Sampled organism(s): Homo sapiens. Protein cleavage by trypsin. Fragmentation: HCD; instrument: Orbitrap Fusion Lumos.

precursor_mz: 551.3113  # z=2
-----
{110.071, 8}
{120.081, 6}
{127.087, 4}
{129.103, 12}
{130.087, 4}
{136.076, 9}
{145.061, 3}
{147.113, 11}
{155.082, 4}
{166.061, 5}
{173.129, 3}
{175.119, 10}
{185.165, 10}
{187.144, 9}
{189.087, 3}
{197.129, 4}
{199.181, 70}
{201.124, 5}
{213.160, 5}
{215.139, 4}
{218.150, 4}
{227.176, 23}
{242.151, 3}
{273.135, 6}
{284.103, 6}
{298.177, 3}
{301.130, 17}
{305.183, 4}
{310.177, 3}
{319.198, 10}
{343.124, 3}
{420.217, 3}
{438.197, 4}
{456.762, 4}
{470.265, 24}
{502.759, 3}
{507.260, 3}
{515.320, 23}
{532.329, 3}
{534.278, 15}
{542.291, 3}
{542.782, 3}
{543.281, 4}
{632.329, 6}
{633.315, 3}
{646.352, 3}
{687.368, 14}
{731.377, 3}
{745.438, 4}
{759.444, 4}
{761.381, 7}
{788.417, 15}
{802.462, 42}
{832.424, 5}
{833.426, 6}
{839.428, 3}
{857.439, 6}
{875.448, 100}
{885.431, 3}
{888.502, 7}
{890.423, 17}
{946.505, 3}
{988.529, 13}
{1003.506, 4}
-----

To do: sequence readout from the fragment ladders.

The precursor m/z of 551.3113 at charge 2+ translates to a neutral mass of 1100.608 Da.

y ladder, read from the C-terminal end, beginning with water plus a proton (19.018):
y1 147.113: +128.095 = K
y2 218.150: +71.037 = A
y3 319.198: +101.048 = T
y5 515.320: +196.122 = a gap that could be P + V
y6 687.368: +172.048 = D(+57.02)
y7 788.417: +101.049 = T
y8 875.448: +87.031 = S
y9 988.529: +113.081 = L/I
What remains between the final y ion and the whole peptide (MH+)? 113.09 = L/I

Reading, N- to C-terminus: LLSTD(cam)[196.122 Da]TAK (unresolved stretches are given as masses). L is written for L/I.

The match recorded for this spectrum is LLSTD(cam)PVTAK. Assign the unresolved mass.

PV weighs 196.121, for the gap of 196.122.
The peptide's calculated mass is 1100.608 Da.

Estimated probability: 90%
Assignments: y1-18 (129.10) | y1-17 (130.09) | y1 (147.11) | ST internal (189.09) | PV internal (197.13) | a2 (199.18) | y2-17 (201.12) | y2 (218.15) | b2 (227.18) | PVT internal (298.18) | y3 (319.20) | y5 (515.32) | y6 (687.37) | y7 (788.42) | y8-18 (857.44) | y8 (875.45) | y9 (988.53)